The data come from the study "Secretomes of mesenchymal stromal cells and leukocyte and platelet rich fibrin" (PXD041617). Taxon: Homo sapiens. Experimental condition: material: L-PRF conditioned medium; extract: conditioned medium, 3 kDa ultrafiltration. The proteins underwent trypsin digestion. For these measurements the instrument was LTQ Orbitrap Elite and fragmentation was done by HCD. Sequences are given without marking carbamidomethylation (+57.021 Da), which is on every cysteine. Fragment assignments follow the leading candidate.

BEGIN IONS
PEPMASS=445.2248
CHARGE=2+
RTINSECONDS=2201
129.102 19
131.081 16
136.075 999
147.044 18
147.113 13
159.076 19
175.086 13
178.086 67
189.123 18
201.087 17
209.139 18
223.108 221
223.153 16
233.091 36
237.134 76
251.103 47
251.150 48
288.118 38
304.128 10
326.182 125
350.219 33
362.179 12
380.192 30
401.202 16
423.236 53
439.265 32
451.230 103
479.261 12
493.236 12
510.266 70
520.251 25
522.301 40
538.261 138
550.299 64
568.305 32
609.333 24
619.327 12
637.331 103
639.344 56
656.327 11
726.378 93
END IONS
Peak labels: immonium Y at 136.075 | a2 at 223.108 | y3 at 326.182 | int AELH at 451.230 | y7 at 726.378 | int HV at 237.134 | y5-H2O at 550.299 | y6 at 639.344 | int LH at 251.150 | b2 at 251.103 | int SAE at 288.118 | b2-H2O at 233.091 | int LHV at 350.219 | y4 at 439.265 | y5 at 568.305 | int ELH at 380.192 | int SA at 159.076 | y2 at 189.123 | int HV-CO at 209.139 | int AE at 201.087 | int SAEL at 401.202 | int SA-CO at 131.081 | int LH-CO at 223.153 | int ELHV at 479.261 | int ELH-H2O at 362.179 | b3-H2O at 304.128
Candidates, best first:
1. YSAELHVA: 0.99
Calculated monoisotopic mass: 888.4341 Da
Precursor error: +1.0 ppm
Intensity explained: 78%
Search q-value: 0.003
Protein match: Carbonic anhydrase 1 (CA1, P00915)
Position in protein: 115-122
Taxon: Homo sapiens
Measured neutral mass: 888.435 Da
Peptide ends: one end was not made by the enzyme
Residues whose order the peaks leave open: V7-A8